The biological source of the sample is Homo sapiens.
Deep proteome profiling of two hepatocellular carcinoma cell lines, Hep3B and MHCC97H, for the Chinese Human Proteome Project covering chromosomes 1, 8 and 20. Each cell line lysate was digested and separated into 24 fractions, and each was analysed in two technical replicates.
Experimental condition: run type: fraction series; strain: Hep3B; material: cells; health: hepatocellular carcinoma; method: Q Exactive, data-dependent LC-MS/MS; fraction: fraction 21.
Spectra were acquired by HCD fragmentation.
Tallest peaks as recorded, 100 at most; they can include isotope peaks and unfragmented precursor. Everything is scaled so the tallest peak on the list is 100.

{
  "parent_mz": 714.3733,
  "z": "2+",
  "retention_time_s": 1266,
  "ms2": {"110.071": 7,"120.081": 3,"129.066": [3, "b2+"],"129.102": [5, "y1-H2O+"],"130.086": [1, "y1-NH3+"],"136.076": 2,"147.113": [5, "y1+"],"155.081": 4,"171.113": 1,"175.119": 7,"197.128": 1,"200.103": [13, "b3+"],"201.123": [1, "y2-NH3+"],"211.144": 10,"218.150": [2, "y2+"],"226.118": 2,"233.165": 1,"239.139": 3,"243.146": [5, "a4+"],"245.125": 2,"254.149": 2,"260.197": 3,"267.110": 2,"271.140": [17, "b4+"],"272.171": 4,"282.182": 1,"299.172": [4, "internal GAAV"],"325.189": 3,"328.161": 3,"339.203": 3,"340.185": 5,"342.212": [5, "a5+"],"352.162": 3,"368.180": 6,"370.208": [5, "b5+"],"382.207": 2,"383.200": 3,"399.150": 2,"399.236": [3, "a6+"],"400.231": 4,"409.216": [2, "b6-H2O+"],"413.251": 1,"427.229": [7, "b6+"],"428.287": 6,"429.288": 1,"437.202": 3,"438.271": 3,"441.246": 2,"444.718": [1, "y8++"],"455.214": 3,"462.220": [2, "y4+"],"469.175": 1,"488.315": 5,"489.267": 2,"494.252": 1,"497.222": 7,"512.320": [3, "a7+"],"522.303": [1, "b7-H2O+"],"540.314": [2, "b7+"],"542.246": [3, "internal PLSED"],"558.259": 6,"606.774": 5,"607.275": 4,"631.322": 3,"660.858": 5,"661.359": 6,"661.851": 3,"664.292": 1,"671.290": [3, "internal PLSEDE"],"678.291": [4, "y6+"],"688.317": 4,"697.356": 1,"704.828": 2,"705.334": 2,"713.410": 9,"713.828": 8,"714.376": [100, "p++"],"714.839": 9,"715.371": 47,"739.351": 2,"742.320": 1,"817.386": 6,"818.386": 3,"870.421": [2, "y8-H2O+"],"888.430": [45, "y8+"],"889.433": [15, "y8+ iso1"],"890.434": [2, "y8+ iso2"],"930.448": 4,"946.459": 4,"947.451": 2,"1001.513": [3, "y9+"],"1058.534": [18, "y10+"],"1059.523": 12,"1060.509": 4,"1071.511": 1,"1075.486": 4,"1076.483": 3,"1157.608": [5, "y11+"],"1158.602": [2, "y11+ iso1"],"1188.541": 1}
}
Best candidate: AGAAVGIPLSEDEAK 99%
Molecular formula: C61H102N16O23
Monoisotopic mass: 1426.7304 Da
Intensity explained: 50%
Backbone bonds with an ion: 10 of 14
Observed mass: 1426.732 Da
Order not shown by the fragments: A1-G2, P8-L9, S10-E11, D12-E13